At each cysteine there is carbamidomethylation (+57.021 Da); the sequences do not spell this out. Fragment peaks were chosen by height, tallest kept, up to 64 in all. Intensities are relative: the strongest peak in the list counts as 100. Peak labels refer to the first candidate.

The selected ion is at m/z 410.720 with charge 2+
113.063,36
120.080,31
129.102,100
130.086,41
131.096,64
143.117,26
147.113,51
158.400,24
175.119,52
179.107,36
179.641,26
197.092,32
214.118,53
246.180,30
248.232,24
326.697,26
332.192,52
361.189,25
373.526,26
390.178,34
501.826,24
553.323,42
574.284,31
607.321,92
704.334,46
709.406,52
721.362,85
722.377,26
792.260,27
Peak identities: 147.113 (y1), 332.192 (y3), 607.321 (y5), 721.362 (y6), 214.118 (b2), 361.189 (b3), 129.102 (y1-H2O), 130.086 (y1-NH3), 704.334 (y6-NH3), 197.092 (b2-NH3), 390.178 (int(NFQ)), 120.080 (F immonium)
Plausible peptides: {"VNFQGQK": 0.99}
Share of listed intensity explained: 53%; Bond coverage: 5 of 6; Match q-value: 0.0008; Neutral mass: 819.425 Da; Order taken from the database: G5-Q6

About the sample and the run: Organism: Physcomitrium patens. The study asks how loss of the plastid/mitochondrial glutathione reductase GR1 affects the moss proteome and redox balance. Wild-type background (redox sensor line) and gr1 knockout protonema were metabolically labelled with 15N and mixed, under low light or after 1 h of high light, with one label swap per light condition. The sample: material: protonema; treatment: low light; mixed genotypes: wild type background (plastid roGFP2 sensor line) and gr1 knockout. The peptides result from digestion with trypsin. These are HCD spectra acquired on Q Exactive.